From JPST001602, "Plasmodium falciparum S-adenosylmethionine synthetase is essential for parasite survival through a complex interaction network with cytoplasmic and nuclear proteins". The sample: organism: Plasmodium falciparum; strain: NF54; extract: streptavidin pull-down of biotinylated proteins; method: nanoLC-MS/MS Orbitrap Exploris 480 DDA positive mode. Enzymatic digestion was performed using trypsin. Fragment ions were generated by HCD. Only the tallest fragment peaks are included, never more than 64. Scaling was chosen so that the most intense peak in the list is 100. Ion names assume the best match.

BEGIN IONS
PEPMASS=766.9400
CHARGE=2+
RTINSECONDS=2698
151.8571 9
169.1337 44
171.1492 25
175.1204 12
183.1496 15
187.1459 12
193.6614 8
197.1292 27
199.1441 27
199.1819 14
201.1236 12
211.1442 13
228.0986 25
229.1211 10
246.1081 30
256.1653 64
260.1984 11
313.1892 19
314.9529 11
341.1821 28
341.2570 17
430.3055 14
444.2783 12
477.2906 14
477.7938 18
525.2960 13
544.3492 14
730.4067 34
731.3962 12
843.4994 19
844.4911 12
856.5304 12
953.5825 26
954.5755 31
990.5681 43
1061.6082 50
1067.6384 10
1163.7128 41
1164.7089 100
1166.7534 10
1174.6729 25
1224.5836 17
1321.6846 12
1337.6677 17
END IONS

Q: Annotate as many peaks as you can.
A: 228.0986 -> b3-H2O; 246.1081 -> b3; 260.1984 -> y2; 341.1821 -> b4-H2O; 430.3055 -> y4; 544.3492 -> y5; 730.4067 -> y7; 843.4994 -> y8; 990.5681 -> y9; 1061.6082 -> y10

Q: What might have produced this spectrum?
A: SGTILAFLADNGIIK (prob. 0.99)

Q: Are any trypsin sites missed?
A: There are none.